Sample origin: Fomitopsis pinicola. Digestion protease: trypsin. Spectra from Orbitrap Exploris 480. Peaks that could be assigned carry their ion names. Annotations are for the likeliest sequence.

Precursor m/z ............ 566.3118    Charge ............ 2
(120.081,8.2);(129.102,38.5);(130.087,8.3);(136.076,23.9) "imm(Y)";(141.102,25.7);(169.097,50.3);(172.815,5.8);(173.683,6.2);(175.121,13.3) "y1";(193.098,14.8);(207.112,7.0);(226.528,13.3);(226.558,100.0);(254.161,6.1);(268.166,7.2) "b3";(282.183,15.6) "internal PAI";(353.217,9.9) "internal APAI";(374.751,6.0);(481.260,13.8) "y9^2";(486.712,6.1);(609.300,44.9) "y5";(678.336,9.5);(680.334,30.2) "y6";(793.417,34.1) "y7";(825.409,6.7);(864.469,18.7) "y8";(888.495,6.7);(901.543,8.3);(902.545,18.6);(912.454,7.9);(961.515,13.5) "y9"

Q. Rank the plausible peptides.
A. VAPAIAPSYSR, 99%

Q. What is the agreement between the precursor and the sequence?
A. That is an error of +0.6 ppm, since the calculated m/z is 566.3115.